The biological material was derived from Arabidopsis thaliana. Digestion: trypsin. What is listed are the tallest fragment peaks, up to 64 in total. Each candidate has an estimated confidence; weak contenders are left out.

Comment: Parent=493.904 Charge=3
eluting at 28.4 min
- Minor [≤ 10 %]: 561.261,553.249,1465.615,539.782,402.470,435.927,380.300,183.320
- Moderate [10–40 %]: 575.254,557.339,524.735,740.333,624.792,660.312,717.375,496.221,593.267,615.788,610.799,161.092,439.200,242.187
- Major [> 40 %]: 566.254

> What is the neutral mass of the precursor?
Taking the proton mass 1.00728 off the m/z and then multiplying by 3 gives 1478.690 Da.

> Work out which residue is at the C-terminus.
Alanine (A)

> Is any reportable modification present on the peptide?
None to report.

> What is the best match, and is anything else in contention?
SRDYAFHNGTVAAA (prob. 99%)

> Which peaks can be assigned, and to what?
161.092 = y2, 593.267 = b5, 740.333 = b6, 439.200 = b7++, 496.221 = b8++, 524.735 = b9++, 575.254 = b10++, 624.792 = b11++, 660.312 = b12++, 566.254 = b10-H2O++, 615.788 = b11-H2O++